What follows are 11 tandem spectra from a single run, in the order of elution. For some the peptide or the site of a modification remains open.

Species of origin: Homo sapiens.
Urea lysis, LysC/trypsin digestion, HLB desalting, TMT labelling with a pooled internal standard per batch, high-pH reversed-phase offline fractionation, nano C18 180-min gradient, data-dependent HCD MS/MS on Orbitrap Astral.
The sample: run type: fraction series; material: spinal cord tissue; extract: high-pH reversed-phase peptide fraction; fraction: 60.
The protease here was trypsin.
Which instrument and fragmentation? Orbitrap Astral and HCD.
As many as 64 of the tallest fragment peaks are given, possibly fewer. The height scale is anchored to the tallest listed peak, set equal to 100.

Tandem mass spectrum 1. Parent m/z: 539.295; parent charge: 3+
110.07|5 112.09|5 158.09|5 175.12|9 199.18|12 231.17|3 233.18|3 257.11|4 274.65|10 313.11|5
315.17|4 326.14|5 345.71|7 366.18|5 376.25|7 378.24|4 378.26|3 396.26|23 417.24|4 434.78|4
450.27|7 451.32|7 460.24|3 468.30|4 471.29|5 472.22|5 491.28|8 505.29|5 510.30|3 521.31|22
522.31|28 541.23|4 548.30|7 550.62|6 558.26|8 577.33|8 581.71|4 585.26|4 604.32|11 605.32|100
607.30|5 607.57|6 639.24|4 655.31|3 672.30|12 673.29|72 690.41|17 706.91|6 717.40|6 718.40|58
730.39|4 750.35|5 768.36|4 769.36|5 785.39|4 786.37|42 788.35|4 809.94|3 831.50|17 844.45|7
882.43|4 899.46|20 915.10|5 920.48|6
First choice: (tmtpro)-GEGGILINS(-h2o)QGER - 55%; else (tmtpro)-GEGGILINSQGE(-h2o)R - 35%
The peaks do not settle the modification site.
Labelled peaks, assuming the first:
110.07|5(n/a) 112.09|5(immonium R-NH3) 158.09|5(y1-NH3) 175.12|9(y1) 199.18|12(n/a) 231.17|3(n/a) 233.18|3(n/a) 257.11|4(n/a) 274.65|10(n/a) 313.11|5(n/a)
315.17|4(n/a) 326.14|5(n/a) 345.71|7(n/a) 366.18|5(n/a) 376.25|7(n/a) 378.24|4(n/a) 378.26|3(n/a) 396.26|23(n/a) 417.24|4(n/a) 434.78|4(n/a)
450.27|7(n/a) 451.32|7(n/a) 460.24|3(n/a) 468.30|4(n/a) 471.29|5(n/a) 472.22|5(y4-NH3) 491.28|8(b2) 505.29|5(n/a) 510.30|3(n/a) 521.31|22(n/a)
522.31|28(n/a) 541.23|4(y5-NH3) 548.30|7(b3) 550.62|6(n/a) 558.26|8(y5) 577.33|8(a4) 581.71|4(n/a) 585.26|4(n/a) 604.32|11(n/a) 605.32|100(b4)
607.30|5(n/a) 607.57|6(n/a) 639.24|4(n/a) 655.31|3(n/a) 672.30|12(y6) 673.29|72(n/a) 690.41|17(a5) 706.91|6(n/a) 717.40|6(n/a) 718.40|58(b5)
730.39|4(n/a) 750.35|5(n/a) 768.36|4(y7-NH3) 769.36|5(n/a) 785.39|4(y7) 786.37|42(n/a) 788.35|4(n/a) 809.94|3(n/a) 831.50|17(b6) 844.45|7(n/a)
882.43|4(n/a) 899.46|20(n/a) 915.10|5(n/a) 920.48|6(n/a)

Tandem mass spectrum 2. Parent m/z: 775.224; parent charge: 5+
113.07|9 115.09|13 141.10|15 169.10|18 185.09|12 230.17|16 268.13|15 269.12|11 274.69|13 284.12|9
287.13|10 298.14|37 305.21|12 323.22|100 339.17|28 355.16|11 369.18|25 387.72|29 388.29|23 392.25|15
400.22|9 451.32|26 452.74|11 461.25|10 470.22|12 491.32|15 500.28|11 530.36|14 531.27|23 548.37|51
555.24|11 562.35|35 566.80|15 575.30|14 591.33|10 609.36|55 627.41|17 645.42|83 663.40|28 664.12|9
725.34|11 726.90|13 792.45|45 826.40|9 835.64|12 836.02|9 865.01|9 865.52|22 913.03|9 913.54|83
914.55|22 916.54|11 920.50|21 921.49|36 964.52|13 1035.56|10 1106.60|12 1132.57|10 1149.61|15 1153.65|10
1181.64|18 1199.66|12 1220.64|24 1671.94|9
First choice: (tmtpro)-SVATEERAAPSTAPAEATPPK(tmtpro)PGEAEAPPK(tmtpro) via the M+2 peak - 90%
Labelled peaks:
113.07|9(n/a) 115.09|13(n/a) 141.10|15(int AP-CO) 169.10|18(int AP) 185.09|12(int PS) 230.17|16(n/a) 268.13|15(n/a) 269.12|11(n/a) 274.69|13(y2++) 284.12|9(int PGE)
287.13|10(n/a) 298.14|37(int PAE) 305.21|12(whole tag) 323.22|100(y3++) 339.17|28(n/a) 355.16|11(int PGEA) 369.18|25(int APAE) 387.72|29(n/a) 388.29|23(n/a) 392.25|15(b1)
400.22|9(n/a) 451.32|26(y1) 452.74|11(n/a) 461.25|10(n/a) 470.22|12(int PAEAT) 491.32|15(b2) 500.28|11(n/a) 530.36|14(y2-H2O) 531.27|23(n/a) 548.37|51(y2)
555.24|11(int PGEAEA) 562.35|35(b3) 566.80|15(n/a) 575.30|14(n/a) 591.33|10(y9-H2O++) 609.36|55(y12+++) 627.41|17(y3-H2O) 645.42|83(y3) 663.40|28(b4) 664.12|9(n/a)
725.34|11(n/a) 726.90|13(n/a) 792.45|45(b5) 826.40|9(n/a) 835.64|12(n/a) 836.02|9(n/a) 865.01|9(y11++) 865.52|22(y11++ 13C) 913.03|9(n/a) 913.54|83(y12++)
914.55|22(n/a) 916.54|11(y6) 920.50|21(n/a) 921.49|36(b6) 964.52|13(n/a) 1035.56|10(n/a) 1106.60|12(n/a) 1132.57|10(n/a) 1149.61|15(n/a) 1153.65|10(n/a)
1181.64|18(y9-H2O) 1199.66|12(y9) 1220.64|24(n/a) 1671.94|9(n/a)

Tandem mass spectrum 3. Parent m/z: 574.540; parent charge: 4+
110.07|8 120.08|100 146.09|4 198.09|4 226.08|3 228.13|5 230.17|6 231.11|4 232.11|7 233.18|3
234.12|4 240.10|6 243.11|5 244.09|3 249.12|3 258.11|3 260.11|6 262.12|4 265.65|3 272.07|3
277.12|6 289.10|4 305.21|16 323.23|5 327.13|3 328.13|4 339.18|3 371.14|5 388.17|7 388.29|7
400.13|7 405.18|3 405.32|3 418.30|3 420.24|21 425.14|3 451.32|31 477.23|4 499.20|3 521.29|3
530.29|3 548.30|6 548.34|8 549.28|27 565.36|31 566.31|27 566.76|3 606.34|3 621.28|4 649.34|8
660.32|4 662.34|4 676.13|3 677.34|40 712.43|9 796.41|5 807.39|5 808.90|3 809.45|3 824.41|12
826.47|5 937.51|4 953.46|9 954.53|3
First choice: (tmtpro)-DEQFEQC(cam)VQNFNK(tmtpro) via the M+1 peak - 99%
Labelled peaks:
110.07|8(n/a) 120.08|100(immonium F) 146.09|4(n/a) 198.09|4(n/a) 226.08|3(n/a) 228.13|5(int VQ) 230.17|6(n/a) 231.11|4(n/a) 232.11|7(int C(cam)V-CO) 233.18|3(n/a)
234.12|4(int NF-CO) 240.10|6(int EQ-H2O) 243.11|5(int QN) 244.09|3(n/a) 249.12|3(int FE-CO) 258.11|3(int EQ) 260.11|6(int C(cam)V) 262.12|4(int NF) 265.65|3(n/a) 272.07|3(n/a)
277.12|6(int FE) 289.10|4(int QC(cam)) 305.21|16(whole tag) 323.23|5(n/a) 327.13|3(n/a) 328.13|4(n/a) 339.18|3(n/a) 371.14|5(n/a) 388.17|7(int QC(cam)V) 388.29|7(n/a)
400.13|7(n/a) 405.18|3(int EQF) 405.32|3(n/a) 418.30|3(n/a) 420.24|21(b1) 425.14|3(n/a) 451.32|31(y1) 477.23|4(n/a) 499.20|3(n/a) 521.29|3(a2)
530.29|3(n/a) 548.30|6(n/a) 548.34|8(y2-NH3) 549.28|27(b2) 565.36|31(y2) 566.31|27(n/a) 566.76|3(n/a) 606.34|3(n/a) 621.28|4(n/a) 649.34|8(a3)
660.32|4(n/a) 662.34|4(n/a) 676.13|3(n/a) 677.34|40(b3) 712.43|9(y3) 796.41|5(a4) 807.39|5(b4-NH3) 808.90|3(n/a) 809.45|3(y4-NH3) 824.41|12(b4)
826.47|5(y4) 937.51|4(y5-NH3) 953.46|9(b5) 954.53|3(y5)

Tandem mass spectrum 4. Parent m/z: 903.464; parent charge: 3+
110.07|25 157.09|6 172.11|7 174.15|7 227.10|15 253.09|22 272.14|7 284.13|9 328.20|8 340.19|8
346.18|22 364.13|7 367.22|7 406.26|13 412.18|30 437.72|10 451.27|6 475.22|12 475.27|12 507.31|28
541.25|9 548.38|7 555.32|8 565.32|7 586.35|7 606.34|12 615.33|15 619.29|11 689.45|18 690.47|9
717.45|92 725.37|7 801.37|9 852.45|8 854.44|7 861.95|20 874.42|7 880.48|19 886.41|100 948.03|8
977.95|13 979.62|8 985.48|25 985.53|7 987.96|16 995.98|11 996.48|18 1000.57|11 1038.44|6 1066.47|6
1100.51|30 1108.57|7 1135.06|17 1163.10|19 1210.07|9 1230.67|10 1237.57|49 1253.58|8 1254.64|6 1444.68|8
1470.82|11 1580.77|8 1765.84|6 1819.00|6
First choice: (tmtpro)-TTPLPEGQTLQHDVPWQEGNR via the M+1 peak - 99%
Labelled peaks:
110.07|25(immonium H) 157.09|6(n/a) 172.11|7(n/a) 174.15|7(n/a) 227.10|15(int PE) 253.09|22(int HD) 272.14|7(y2-NH3) 284.13|9(n/a) 328.20|8(n/a) 340.19|8(n/a)
346.18|22(y3) 364.13|7(n/a) 367.22|7(n/a) 406.26|13(b1) 412.18|30(int PEGQ) 437.72|10(n/a) 451.27|6(n/a) 475.22|12(y4) 475.27|12(n/a) 507.31|28(b2)
541.25|9(n/a) 548.38|7(n/a) 555.32|8(n/a) 565.32|7(n/a) 586.35|7(b3-H2O) 606.34|12(n/a) 615.33|15(n/a) 619.29|11(y10++) 689.45|18(a4) 690.47|9(n/a)
717.45|92(b4) 725.37|7(n/a) 801.37|9(n/a) 852.45|8(n/a) 854.44|7(n/a) 861.95|20(b13++) 874.42|7(y15-NH3++) 880.48|19(n/a) 886.41|100(y7) 948.03|8(n/a)
977.95|13(n/a) 979.62|8(n/a) 985.48|25(y8) 985.53|7(n/a) 987.96|16(n/a) 995.98|11(y17++) 996.48|18(y17++ 13C) 1000.57|11(b7) 1038.44|6(n/a) 1066.47|6(n/a)
1100.51|30(y9) 1108.57|7(b17-NH3++) 1135.06|17(n/a) 1163.10|19(n/a) 1210.07|9(n/a) 1230.67|10(n/a) 1237.57|49(y10) 1253.58|8(n/a) 1254.64|6(n/a) 1444.68|8(n/a)
1470.82|11(b11) 1580.77|8(n/a) 1765.84|6(n/a) 1819.00|6(n/a)

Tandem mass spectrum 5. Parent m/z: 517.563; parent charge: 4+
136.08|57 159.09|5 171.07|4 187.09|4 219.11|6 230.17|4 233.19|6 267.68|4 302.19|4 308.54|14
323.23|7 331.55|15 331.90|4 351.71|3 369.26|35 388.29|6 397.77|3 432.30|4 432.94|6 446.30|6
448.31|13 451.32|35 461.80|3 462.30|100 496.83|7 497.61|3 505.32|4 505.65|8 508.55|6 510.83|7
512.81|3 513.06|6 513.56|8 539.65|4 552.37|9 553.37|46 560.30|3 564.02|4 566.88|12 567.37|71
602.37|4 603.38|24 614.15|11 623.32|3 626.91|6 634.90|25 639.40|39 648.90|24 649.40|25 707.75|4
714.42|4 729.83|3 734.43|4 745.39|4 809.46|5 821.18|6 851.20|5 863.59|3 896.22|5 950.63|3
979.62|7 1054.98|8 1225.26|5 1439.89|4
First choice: (tmtpro)-K(tmtpro)WPLYMSTK(tmtpro) via the M+1 peak - 99%
Labelled peaks:
136.08|57(immonium Y) 159.09|5(immonium W) 171.07|4(n/a) 187.09|4(n/a) 219.11|6(n/a) 230.17|4(n/a) 233.19|6(n/a) 267.68|4(y2-H2O++) 302.19|4(n/a) 308.54|14(n/a)
323.23|7(n/a) 331.55|15(n/a) 331.90|4(n/a) 351.71|3(n/a) 369.26|35(b1++) 388.29|6(n/a) 397.77|3(n/a) 432.30|4(n/a) 432.94|6(n/a) 446.30|6(n/a)
448.31|13(n/a) 451.32|35(y1) 461.80|3(n/a) 462.30|100(b2++) 496.83|7(n/a) 497.61|3(n/a) 505.32|4(n/a) 505.65|8(n/a) 508.55|6(n/a) 510.83|7(b3++)
512.81|3(p-H2O++++) 513.06|6(p-NH3++++) 513.56|8(n/a) 539.65|4(n/a) 552.37|9(y2) 553.37|46(y2 13C) 560.30|3(n/a) 564.02|4(n/a) 566.88|12(n/a) 567.37|71(b4++)
602.37|4(n/a) 603.38|24(n/a) 614.15|11(n/a) 623.32|3(n/a) 626.91|6(n/a) 634.90|25(n/a) 639.40|39(y3) 648.90|24(b5++) 649.40|25(b5++ 13C) 707.75|4(n/a)
714.42|4(b6++) 729.83|3(n/a) 734.43|4(n/a) 745.39|4(n/a) 809.46|5(n/a) 821.18|6(n/a) 851.20|5(n/a) 863.59|3(n/a) 896.22|5(n/a) 950.63|3(n/a)
979.62|7(n/a) 1054.98|8(n/a) 1225.26|5(n/a) 1439.89|4(n/a)

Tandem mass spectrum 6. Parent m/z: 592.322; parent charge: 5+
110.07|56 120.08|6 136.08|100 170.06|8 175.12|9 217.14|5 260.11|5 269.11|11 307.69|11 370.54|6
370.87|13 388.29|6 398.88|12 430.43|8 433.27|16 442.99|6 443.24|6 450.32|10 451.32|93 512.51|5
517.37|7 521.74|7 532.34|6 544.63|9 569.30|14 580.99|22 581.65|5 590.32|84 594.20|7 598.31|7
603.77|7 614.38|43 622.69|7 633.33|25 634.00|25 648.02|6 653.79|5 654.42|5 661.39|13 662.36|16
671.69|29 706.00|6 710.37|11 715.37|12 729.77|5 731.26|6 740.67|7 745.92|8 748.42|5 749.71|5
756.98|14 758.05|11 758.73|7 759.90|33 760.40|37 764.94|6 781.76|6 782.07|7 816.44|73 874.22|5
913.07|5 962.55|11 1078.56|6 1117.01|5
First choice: (tmtpro)-LVHWC(cam)HGAPGVIHMLMQAYK(tmtpro) via the M+1 peak - 99%
Labelled peaks:
110.07|56(immonium H) 120.08|6(n/a) 136.08|100(immonium Y) 170.06|8(n/a) 175.12|9(n/a) 217.14|5(n/a) 260.11|5(int MQ) 269.11|11(int HM) 307.69|11(y2++) 370.54|6(n/a)
370.87|13(n/a) 388.29|6(n/a) 398.88|12(b7+++) 430.43|8(n/a) 433.27|16(n/a) 442.99|6(n/a) 443.24|6(n/a) 450.32|10(n/a) 451.32|93(y1) 512.51|5(n/a)
517.37|7(b2) 521.74|7(n/a) 532.34|6(n/a) 544.63|9(b12+++) 569.30|14(b6++) 580.99|22(n/a) 581.65|5(n/a) 590.32|84(b13+++) 594.20|7(n/a) 598.31|7(n/a)
603.77|7(n/a) 614.38|43(y2) 622.69|7(n/a) 633.33|25(b8++) 634.00|25(b14+++) 648.02|6(n/a) 653.79|5(n/a) 654.42|5(b3) 661.39|13(n/a) 662.36|16(n/a)
671.69|29(b15+++) 706.00|6(n/a) 710.37|11(b10++) 715.37|12(b16+++) 729.77|5(n/a) 731.26|6(n/a) 740.67|7(n/a) 745.92|8(n/a) 748.42|5(n/a) 749.71|5(n/a)
756.98|14(n/a) 758.05|11(b17+++) 758.73|7(n/a) 759.90|33(b11++) 760.40|37(b11++ 13C) 764.94|6(n/a) 781.76|6(n/a) 782.07|7(n/a) 816.44|73(b12++) 874.22|5(n/a)
913.07|5(n/a) 962.55|11(n/a) 1078.56|6(n/a) 1117.01|5(n/a)

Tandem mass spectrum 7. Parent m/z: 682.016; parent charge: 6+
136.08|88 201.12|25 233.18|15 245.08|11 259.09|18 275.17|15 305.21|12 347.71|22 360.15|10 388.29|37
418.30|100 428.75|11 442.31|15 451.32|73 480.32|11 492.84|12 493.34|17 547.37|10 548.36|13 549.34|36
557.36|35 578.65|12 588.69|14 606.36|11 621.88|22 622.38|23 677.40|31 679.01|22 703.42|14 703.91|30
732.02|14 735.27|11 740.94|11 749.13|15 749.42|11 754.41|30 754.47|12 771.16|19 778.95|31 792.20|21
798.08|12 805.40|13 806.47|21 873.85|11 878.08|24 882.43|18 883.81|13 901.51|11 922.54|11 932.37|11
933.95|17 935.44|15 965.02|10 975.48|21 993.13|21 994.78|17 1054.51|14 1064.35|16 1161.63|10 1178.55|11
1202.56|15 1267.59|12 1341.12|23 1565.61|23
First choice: (tmtpro)-LMQQLQDLEEC(cam)REELDTDEYEETK(tmtpro)K(tmtpro) via the M+2 peak - 90%
Labelled peaks:
136.08|88(immonium Y) 201.12|25(n/a) 233.18|15(n/a) 245.08|11(n/a) 259.09|18(n/a) 275.17|15(n/a) 305.21|12(whole tag) 347.71|22(n/a) 360.15|10(n/a) 388.29|37(n/a)
418.30|100(b1) 428.75|11(n/a) 442.31|15(y2++) 451.32|73(y1) 480.32|11(n/a) 492.84|12(y3++) 493.34|17(y3++ 13C) 547.37|10(n/a) 548.36|13(y4-H2O++) 549.34|36(b2)
557.36|35(y4++) 578.65|12(n/a) 588.69|14(n/a) 606.36|11(n/a) 621.88|22(y5++) 622.38|23(y5++ 13C) 677.40|31(b3) 679.01|22(n/a) 703.42|14(y6++) 703.91|30(y6++ 13C)
732.02|14(n/a) 735.27|11(n/a) 740.94|11(n/a) 749.13|15(n/a) 749.42|11(n/a) 754.41|30(n/a) 754.47|12(n/a) 771.16|19(n/a) 778.95|31(n/a) 792.20|21(n/a)
798.08|12(n/a) 805.40|13(n/a) 806.47|21(n/a) 873.85|11(n/a) 878.08|24(n/a) 882.43|18(n/a) 883.81|13(n/a) 901.51|11(b5-NH3) 922.54|11(n/a) 932.37|11(n/a)
933.95|17(n/a) 935.44|15(n/a) 965.02|10(n/a) 975.48|21(y18+++) 993.13|21(n/a) 994.78|17(n/a) 1054.51|14(n/a) 1064.35|16(n/a) 1161.63|10(b7) 1178.55|11(n/a)
1202.56|15(n/a) 1267.59|12(b18-NH3++) 1341.12|23(n/a) 1565.61|23(n/a)

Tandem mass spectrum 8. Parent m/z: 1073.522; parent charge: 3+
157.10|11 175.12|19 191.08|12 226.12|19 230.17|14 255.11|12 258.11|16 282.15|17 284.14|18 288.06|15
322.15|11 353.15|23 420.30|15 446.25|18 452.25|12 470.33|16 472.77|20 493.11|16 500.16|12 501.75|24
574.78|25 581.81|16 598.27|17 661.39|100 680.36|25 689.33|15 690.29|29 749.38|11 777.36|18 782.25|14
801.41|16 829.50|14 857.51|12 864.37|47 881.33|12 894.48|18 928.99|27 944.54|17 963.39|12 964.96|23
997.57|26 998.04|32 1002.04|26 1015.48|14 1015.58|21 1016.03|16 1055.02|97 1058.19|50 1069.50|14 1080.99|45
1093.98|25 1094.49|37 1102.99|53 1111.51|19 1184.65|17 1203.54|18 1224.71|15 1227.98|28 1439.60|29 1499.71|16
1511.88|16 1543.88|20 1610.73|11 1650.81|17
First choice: (tmtpro)-LDQPVSAPPSPRDISMEIDSPENMMR via the M+2 peak - 85%; else other - 15%
Labelled peaks:
157.10|11(n/a) 175.12|19(y1) 191.08|12(n/a) 226.12|19(n/a) 230.17|14(n/a) 255.11|12(n/a) 258.11|16(n/a) 282.15|17(n/a) 284.14|18(n/a) 288.06|15(n/a)
322.15|11(n/a) 353.15|23(n/a) 420.30|15(n/a) 446.25|18(n/a) 452.25|12(n/a) 470.33|16(n/a) 472.77|20(n/a) 493.11|16(n/a) 500.16|12(n/a) 501.75|24(n/a)
574.78|25(n/a) 581.81|16(n/a) 598.27|17(n/a) 661.39|100(b3) 680.36|25(n/a) 689.33|15(n/a) 690.29|29(n/a) 749.38|11(n/a) 777.36|18(n/a) 782.25|14(n/a)
801.41|16(n/a) 829.50|14(n/a) 857.51|12(b5) 864.37|47(y7) 881.33|12(n/a) 894.48|18(n/a) 928.99|27(n/a) 944.54|17(b6) 963.39|12(n/a) 964.96|23(n/a)
997.57|26(b7-H2O) 998.04|32(n/a) 1002.04|26(n/a) 1015.48|14(n/a) 1015.58|21(b7) 1016.03|16(n/a) 1055.02|97(n/a) 1058.19|50(n/a) 1069.50|14(n/a) 1080.99|45(n/a)
1093.98|25(n/a) 1094.49|37(n/a) 1102.99|53(n/a) 1111.51|19(n/a) 1184.65|17(n/a) 1203.54|18(n/a) 1224.71|15(n/a) 1227.98|28(n/a) 1439.60|29(y12) 1499.71|16(n/a)
1511.88|16(n/a) 1543.88|20(n/a) 1610.73|11(n/a) 1650.81|17(n/a)

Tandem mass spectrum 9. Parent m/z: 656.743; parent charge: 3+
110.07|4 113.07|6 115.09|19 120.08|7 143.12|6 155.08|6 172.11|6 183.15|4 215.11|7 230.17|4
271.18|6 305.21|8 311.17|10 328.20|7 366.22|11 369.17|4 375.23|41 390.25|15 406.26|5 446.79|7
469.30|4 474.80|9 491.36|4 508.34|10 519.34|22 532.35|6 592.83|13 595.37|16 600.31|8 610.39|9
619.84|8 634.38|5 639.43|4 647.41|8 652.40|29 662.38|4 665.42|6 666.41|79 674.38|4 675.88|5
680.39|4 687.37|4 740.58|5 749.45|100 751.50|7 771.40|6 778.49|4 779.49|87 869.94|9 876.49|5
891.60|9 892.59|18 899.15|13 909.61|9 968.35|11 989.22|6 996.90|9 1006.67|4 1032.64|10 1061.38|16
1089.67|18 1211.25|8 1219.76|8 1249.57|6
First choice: (tmtpro)-TLFILRGLPGSGK(tmtpro) via the M+1 peak - 90%
Labelled peaks:
110.07|4(n/a) 113.07|6(n/a) 115.09|19(n/a) 120.08|7(immonium F) 143.12|6(n/a) 155.08|6(int PG) 172.11|6(n/a) 183.15|4(n/a) 215.11|7(n/a) 230.17|4(n/a)
271.18|6(n/a) 305.21|8(whole tag) 311.17|10(n/a) 328.20|7(n/a) 366.22|11(y5-H2O++) 369.17|4(n/a) 375.23|41(y5++) 390.25|15(n/a) 406.26|5(b1) 446.79|7(n/a)
469.30|4(n/a) 474.80|9(n/a) 491.36|4(a2) 508.34|10(y2) 519.34|22(b2) 532.35|6(n/a) 592.83|13(n/a) 595.37|16(y3) 600.31|8(n/a) 610.39|9(n/a)
619.84|8(n/a) 634.38|5(y4-H2O) 639.43|4(n/a) 647.41|8(n/a) 652.40|29(y4) 662.38|4(n/a) 665.42|6(n/a) 666.41|79(b3) 674.38|4(n/a) 675.88|5(n/a)
680.39|4(n/a) 687.37|4(n/a) 740.58|5(n/a) 749.45|100(y5) 751.50|7(a4) 771.40|6(n/a) 778.49|4(n/a) 779.49|87(b4) 869.94|9(n/a) 876.49|5(n/a)
891.60|9(n/a) 892.59|18(b5) 899.15|13(n/a) 909.61|9(n/a) 968.35|11(n/a) 989.22|6(n/a) 996.90|9(n/a) 1006.67|4(n/a) 1032.64|10(n/a) 1061.38|16(n/a)
1089.67|18(n/a) 1211.25|8(n/a) 1219.76|8(n/a) 1249.57|6(n/a)

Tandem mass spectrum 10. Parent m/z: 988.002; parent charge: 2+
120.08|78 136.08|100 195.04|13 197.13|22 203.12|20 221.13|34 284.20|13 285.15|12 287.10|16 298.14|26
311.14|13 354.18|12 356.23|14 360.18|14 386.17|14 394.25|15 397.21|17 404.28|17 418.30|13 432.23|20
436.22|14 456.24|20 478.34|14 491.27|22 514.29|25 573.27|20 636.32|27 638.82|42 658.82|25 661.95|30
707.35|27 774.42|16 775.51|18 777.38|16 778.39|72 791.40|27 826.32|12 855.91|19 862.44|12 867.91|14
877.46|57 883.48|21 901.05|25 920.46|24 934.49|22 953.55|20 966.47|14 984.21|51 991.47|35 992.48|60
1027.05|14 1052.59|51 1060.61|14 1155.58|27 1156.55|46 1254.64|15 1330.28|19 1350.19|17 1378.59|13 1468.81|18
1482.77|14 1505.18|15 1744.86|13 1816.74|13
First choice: (tmtpro)-DTDAAVGDNIGYITFV - 60%; else other - 40%
Labelled peaks:
120.08|78(immonium F) 136.08|100(immonium Y) 195.04|13(n/a) 197.13|22(n/a) 203.12|20(n/a) 221.13|34(n/a) 284.20|13(n/a) 285.15|12(int NIG) 287.10|16(int GDN) 298.14|26(n/a)
311.14|13(n/a) 354.18|12(n/a) 356.23|14(n/a) 360.18|14(n/a) 386.17|14(int VGDN) 394.25|15(n/a) 397.21|17(n/a) 404.28|17(n/a) 418.30|13(n/a) 432.23|20(n/a)
436.22|14(n/a) 456.24|20(n/a) 478.34|14(n/a) 491.27|22(n/a) 514.29|25(n/a) 573.27|20(n/a) 636.32|27(b3) 638.82|42(n/a) 658.82|25(n/a) 661.95|30(n/a)
707.35|27(b4) 774.42|16(n/a) 775.51|18(n/a) 777.38|16(n/a) 778.39|72(b5) 791.40|27(n/a) 826.32|12(n/a) 855.91|19(n/a) 862.44|12(n/a) 867.91|14(n/a)
877.46|57(b6) 883.48|21(n/a) 901.05|25(n/a) 920.46|24(n/a) 934.49|22(n/a) 953.55|20(n/a) 966.47|14(n/a) 984.21|51(n/a) 991.47|35(n/a) 992.48|60(n/a)
1027.05|14(n/a) 1052.59|51(n/a) 1060.61|14(n/a) 1155.58|27(n/a) 1156.55|46(n/a) 1254.64|15(n/a) 1330.28|19(n/a) 1350.19|17(n/a) 1378.59|13(n/a) 1468.81|18(n/a)
1482.77|14(n/a) 1505.18|15(n/a) 1744.86|13(n/a) 1816.74|13(n/a)

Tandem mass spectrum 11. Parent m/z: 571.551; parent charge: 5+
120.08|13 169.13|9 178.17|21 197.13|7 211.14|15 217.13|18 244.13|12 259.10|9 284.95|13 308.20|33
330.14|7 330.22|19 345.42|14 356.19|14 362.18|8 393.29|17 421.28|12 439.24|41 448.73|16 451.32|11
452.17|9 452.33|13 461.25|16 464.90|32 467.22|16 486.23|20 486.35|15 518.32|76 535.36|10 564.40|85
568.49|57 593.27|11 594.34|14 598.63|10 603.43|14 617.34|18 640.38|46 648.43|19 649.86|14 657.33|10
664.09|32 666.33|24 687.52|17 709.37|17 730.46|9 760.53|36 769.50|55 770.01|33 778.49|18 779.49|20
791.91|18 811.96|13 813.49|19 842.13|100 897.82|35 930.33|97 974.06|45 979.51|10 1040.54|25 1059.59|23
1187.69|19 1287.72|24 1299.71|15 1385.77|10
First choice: (tmtpro)-NVLNSQNLQPPIIPLFPVIK(tmtpro) via the M+1 peak - 85%; else other - 15%
Labelled peaks:
120.08|13(immonium F) 169.13|9(n/a) 178.17|21(n/a) 197.13|7(n/a) 211.14|15(n/a) 217.13|18(n/a) 244.13|12(n/a) 259.10|9(n/a) 284.95|13(n/a) 308.20|33(int PPI)
330.14|7(int NSQ) 330.22|19(n/a) 345.42|14(n/a) 356.19|14(int QNL) 362.18|8(n/a) 393.29|17(n/a) 421.28|12(int PPII) 439.24|41(n/a) 448.73|16(n/a) 451.32|11(y1)
452.17|9(n/a) 452.33|13(n/a) 461.25|16(n/a) 464.90|32(n/a) 467.22|16(n/a) 486.23|20(n/a) 486.35|15(n/a) 518.32|76(b2) 535.36|10(n/a) 564.40|85(y2)
568.49|57(n/a) 593.27|11(n/a) 594.34|14(n/a) 598.63|10(n/a) 603.43|14(n/a) 617.34|18(n/a) 640.38|46(n/a) 648.43|19(n/a) 649.86|14(n/a) 657.33|10(n/a)
664.09|32(n/a) 666.33|24(n/a) 687.52|17(n/a) 709.37|17(n/a) 730.46|9(n/a) 760.53|36(y4) 769.50|55(y11++) 770.01|33(n/a) 778.49|18(n/a) 779.49|20(n/a)
791.91|18(n/a) 811.96|13(n/a) 813.49|19(n/a) 842.13|100(n/a) 897.82|35(n/a) 930.33|97(n/a) 974.06|45(n/a) 979.51|10(n/a) 1040.54|25(n/a) 1059.59|23(n/a)
1187.69|19(n/a) 1287.72|24(n/a) 1299.71|15(n/a) 1385.77|10(n/a)